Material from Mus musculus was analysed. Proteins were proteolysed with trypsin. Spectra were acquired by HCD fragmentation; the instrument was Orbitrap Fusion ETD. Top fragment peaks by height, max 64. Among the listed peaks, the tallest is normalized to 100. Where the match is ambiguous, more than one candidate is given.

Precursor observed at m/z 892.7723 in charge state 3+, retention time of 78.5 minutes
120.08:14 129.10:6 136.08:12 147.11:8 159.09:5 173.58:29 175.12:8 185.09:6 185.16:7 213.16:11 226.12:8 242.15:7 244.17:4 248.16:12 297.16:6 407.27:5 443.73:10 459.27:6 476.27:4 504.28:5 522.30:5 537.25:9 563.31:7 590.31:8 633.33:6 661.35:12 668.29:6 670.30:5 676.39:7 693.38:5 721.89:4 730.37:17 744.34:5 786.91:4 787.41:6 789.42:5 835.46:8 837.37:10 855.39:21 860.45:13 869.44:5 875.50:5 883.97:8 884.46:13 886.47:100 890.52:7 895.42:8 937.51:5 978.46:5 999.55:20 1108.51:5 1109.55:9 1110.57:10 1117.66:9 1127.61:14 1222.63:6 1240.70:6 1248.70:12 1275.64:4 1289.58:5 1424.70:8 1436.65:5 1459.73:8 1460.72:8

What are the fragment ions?
imm(F) at 120.08, imm(Y) at 136.08, y1+ at 175.12, PS internal at 185.09, QP internal at 226.12, LQ internal at 242.15, PQA internal at 297.16, y8++ at 443.73, y4+ at 459.27, y5+ at 590.31, y6+ at 661.35, b5+ at 670.30, y7+ at 789.42, b7-H2O+ at 837.37, b7+ at 855.39, y8-NH3+ at 869.44, y8+ at 886.47, y9+ at 999.55, b10-H2O+ at 1108.51, b19++ at 1109.55, y10-NH3+ at 1110.57, y10+ at 1127.61, y11+ at 1240.70, b11+ at 1289.58, b12+ at 1436.65

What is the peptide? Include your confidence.
EQQHFGQPSSYFLQLPQAMGLNR
Conf.: confident

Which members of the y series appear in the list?
y1, y4, y5, y6, y7, y8, y9, y10 and y11.

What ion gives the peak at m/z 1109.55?
At m/z 1109.55: b19++, corresponding to the first 19 residues (EQQHFGQPSSYFLQLPQAM), charge 2+.

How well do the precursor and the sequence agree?
With a calculated m/z of 892.7711, the error comes to +1.4 ppm.